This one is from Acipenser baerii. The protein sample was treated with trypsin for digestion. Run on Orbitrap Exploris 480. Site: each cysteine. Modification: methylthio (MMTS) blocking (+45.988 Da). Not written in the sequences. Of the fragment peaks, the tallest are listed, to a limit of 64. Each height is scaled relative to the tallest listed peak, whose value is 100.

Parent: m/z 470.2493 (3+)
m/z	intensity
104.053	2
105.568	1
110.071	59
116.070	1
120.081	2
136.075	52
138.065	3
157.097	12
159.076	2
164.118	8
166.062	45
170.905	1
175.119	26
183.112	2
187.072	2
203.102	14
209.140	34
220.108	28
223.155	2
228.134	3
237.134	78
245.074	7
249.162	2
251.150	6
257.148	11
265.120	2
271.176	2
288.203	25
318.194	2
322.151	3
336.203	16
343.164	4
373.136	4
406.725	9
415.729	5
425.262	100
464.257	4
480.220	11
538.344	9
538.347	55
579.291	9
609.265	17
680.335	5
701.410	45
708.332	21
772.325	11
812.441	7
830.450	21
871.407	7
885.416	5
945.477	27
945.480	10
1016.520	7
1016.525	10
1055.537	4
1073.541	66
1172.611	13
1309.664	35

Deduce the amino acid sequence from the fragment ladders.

Precursor (3+) at m/z 470.2493: neutral mass 1407.726 Da.

y series, C-terminal residue first, counted from water plus a proton (19.018):
y1 175.119: +156.101 = R
y2 288.203: +113.084 = L/I
y3 425.262: +137.059 = H
y4 538.347: +113.085 = L/I
y5 701.410: +163.063 = Y
y6 830.450: +129.040 = E
y7 945.480: +115.030 = D
y8 1016.520: +71.040 = A
y9 1073.541: +57.021 = G
y10 1172.611: +99.070 = V
y11 1309.664: +137.053 = H
From the last y ion to the whole peptide (MH+): 99.07 = V

Take a proton (1.007) as the start and read the b series from the N-terminus:
b2 237.134: +236.127 = maybe H + V; order not shown
b3 336.203: +99.069 = V
b 464.257: +128.054 = maybe Q, or A + G; order not shown
b 579.291: +115.034 = D
b 708.332: +129.041 = E

The matched peptide reads VHVGADEYLHLR and has a calculated mass of 1407.726 Da. The ladders do not distinguish L from I.

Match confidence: 99%
What each peak is:
imm. H: 110.071
imm. Y: 136.075
int VG: 157.097
int AD-CO: 159.076
y1: 175.119
int AD: 187.072
a2: 209.140
int LH-CO: 223.155
int VGA: 228.134
b2: 237.134
int LH: 251.150
y2-NH3: 271.176
y2: 288.203
b3-H2O: 318.194
b3: 336.203
int VGAD: 343.164
int GADE: 373.136
y6-H2O 2+: 406.725
y6 2+: 415.729
y3: 425.262
b5: 464.257
y4: 538.347
b6: 579.291
a7: 680.335
y5: 701.410
b7: 708.332
y6-H2O: 812.441
y6: 830.450
y7: 945.480
y8: 1016.520
y9-H2O: 1055.537
y9: 1073.541
y10: 1172.611
y11: 1309.664